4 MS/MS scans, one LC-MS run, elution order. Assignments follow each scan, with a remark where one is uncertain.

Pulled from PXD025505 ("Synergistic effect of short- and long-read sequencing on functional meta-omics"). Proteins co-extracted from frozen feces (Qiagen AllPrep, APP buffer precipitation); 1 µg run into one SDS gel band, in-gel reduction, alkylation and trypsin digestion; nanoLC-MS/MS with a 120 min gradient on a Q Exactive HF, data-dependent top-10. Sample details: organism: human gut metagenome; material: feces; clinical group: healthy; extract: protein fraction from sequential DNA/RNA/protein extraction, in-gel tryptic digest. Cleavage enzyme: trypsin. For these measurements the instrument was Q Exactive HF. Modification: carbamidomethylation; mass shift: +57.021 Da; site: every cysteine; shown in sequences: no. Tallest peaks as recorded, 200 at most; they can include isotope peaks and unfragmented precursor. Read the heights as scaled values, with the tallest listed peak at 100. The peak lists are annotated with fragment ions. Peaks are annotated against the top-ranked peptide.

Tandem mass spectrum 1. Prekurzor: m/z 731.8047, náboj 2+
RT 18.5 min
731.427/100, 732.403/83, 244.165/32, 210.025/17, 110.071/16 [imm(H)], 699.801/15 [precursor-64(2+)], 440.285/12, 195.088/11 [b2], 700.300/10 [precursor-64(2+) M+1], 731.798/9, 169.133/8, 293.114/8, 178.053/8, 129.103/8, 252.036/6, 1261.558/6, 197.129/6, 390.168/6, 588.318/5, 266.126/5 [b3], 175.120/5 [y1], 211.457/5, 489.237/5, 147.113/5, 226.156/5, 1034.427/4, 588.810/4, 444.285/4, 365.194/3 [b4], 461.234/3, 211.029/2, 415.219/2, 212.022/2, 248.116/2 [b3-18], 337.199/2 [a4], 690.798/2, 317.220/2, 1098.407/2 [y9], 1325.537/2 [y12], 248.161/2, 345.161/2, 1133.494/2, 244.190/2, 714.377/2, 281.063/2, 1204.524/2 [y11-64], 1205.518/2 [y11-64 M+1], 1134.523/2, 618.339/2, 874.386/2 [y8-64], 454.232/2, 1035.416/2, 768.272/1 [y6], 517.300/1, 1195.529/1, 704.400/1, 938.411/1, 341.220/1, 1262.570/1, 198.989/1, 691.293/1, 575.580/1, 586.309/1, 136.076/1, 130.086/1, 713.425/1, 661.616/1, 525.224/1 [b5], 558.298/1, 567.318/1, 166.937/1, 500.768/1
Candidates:
1) HGAVCGLCGNM(ox)DR | 0.99
Cleavages seen: 7 of 12

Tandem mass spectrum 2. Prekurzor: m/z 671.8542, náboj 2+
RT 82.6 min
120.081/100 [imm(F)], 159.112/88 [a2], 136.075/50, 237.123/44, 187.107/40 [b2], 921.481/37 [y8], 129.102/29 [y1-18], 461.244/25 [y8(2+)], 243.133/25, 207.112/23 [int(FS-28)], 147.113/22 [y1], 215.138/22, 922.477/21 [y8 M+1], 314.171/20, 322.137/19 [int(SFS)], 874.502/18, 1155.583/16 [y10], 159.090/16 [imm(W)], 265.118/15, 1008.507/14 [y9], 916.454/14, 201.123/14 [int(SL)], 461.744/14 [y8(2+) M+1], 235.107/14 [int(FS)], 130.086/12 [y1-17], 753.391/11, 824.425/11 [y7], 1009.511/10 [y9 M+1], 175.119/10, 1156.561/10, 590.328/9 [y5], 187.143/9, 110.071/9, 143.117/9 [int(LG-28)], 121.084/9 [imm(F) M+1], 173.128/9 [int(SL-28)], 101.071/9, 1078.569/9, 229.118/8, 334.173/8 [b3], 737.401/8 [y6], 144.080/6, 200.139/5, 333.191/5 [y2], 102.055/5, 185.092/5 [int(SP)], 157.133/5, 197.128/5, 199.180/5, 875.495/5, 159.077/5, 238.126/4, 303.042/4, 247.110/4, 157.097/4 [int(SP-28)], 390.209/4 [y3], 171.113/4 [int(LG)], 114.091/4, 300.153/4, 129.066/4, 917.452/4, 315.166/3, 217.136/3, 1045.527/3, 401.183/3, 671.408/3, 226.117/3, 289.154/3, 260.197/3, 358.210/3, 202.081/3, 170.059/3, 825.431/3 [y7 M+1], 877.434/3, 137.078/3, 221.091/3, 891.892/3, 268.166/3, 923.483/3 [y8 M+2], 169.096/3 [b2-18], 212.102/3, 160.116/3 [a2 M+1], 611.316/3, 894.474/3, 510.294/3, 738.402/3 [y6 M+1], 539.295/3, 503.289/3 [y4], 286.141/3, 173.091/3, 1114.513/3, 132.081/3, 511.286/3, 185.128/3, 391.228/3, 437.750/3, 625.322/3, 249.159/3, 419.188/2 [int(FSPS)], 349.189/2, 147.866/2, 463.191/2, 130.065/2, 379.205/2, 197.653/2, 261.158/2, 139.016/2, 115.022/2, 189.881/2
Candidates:
1) SVFSPSFSLGWK isolated at M+1 | 0.90
Cleavages seen: 10 of 11

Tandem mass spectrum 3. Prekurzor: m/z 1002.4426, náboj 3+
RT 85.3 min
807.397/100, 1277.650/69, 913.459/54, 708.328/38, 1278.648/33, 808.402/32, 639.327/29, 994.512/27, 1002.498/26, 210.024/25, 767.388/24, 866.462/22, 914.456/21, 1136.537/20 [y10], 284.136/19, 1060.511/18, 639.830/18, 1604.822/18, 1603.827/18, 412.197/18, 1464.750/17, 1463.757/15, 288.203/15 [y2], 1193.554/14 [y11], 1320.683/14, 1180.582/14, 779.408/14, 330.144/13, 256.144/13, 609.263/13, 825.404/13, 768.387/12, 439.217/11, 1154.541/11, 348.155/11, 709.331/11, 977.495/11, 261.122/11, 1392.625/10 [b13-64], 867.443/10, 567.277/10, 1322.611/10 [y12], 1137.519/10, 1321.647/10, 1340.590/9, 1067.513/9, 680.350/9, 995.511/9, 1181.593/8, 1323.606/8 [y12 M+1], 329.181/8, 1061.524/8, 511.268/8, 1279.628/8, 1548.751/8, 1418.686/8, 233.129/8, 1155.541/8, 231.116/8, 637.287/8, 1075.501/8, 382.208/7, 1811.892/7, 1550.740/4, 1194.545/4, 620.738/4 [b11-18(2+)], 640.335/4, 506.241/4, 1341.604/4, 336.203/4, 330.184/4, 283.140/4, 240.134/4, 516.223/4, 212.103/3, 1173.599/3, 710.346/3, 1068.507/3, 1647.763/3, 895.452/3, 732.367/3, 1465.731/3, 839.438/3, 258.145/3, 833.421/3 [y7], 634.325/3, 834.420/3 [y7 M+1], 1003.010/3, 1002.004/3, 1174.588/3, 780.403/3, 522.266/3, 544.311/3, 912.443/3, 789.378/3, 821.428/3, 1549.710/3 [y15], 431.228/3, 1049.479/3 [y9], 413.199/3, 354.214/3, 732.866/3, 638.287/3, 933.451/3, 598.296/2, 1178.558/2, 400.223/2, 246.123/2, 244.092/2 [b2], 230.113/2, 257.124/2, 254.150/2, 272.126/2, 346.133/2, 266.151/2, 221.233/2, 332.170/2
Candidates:
1) QDGEM(ox)SWAAEHVVGVAQ(deam)GSSEDIMADLR | 0.20
2) QDGEM(ox)SWAAEHVVGVAQGSSEDIMADLR isolated at M+1 | 0.20
3) anything else | 0.60

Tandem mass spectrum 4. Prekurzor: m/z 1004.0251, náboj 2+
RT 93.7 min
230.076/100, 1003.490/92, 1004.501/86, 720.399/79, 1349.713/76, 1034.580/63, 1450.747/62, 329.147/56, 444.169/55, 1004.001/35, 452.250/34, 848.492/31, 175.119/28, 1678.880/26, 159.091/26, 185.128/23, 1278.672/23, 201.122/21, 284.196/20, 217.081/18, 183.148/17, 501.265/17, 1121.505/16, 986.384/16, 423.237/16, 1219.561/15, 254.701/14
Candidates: not identified